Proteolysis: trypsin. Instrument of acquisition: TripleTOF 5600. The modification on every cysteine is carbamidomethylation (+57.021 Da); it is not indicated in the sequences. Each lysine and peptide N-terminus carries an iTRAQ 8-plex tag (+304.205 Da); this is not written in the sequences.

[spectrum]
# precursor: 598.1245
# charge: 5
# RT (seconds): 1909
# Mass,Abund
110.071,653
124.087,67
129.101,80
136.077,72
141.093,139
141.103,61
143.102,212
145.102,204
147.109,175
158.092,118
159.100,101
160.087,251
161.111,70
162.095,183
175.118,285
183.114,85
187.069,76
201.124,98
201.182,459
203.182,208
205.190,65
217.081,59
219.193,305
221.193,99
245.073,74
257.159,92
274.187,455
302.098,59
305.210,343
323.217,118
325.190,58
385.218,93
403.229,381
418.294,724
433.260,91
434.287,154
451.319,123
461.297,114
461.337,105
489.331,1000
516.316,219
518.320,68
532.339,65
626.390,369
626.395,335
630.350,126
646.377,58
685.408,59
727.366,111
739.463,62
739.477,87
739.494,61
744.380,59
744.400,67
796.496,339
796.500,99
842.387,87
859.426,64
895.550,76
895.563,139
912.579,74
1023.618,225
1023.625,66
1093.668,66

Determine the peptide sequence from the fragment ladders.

With m/z 598.1245 and charge 5+, the precursor has a neutral mass of 2985.586 Da.

y series, read from the C-terminus, starting from water plus a proton (19.018):
y1 175.118: +156.100 = R
y2 274.187: +99.069 = V
y3 403.229: +129.042 = E
y4 516.316: +113.087 = L/I
y5 630.350: +114.034 = N
y6 744.400: +114.050 = N
y7 859.426: +115.026 = D
Delta mass, final y ion to intact peptide (MH+): 2127.17 = a gap (residues unknown)

b ions, from the N-terminus, starting at a proton (1.007):
b1 418.294: +417.287 = L/I with the terminal +304.21
b2 489.331: +71.037 = A
b3 626.395: +137.064 = H
b4 739.477: +113.082 = L/I
b5 796.500: +57.023 = G
b6 895.563: +99.063 = V
b7 1023.625: +128.062 = Q

Across the two ladders, b 1023.625 to the complement of y 859.426: 1104.55 = a gap (residues unknown)

Reading, N- to C-terminus: LAHLGVQ[gap 1104.55]DNNLEVR (unresolved stretches are given as masses). Mass does not tell L from I, so L stands for either.

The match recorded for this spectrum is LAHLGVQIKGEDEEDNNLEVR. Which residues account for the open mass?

Gap 1104.55 -> IK[iTRAQ8plex]GEDEE (1104.561)
Total: 2985.598 Da calculated, 2985.586 Da from the precursor.

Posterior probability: 99%
Identified fragments: 110.07: immonium H | 158.09: y1-NH3 | 175.12: y1 | 187.07: internal-GE | 257.16: y2-NH3 | 274.19: y2 | 302.10: internal-GED | 305.21: tag ion | 385.22: y3-H2O | 403.23: y3 | 418.29: b1 | 461.34: a2 | 489.33: b2 | 516.32: y4 | 626.40: b3 | 630.35: y5 | 727.37: y6-NH3 | 739.48: b4 | 744.40: y6 | 796.50: b5 | 842.39: y7-NH3 | 859.43: y7 | 895.56: b6 | 1023.63: b7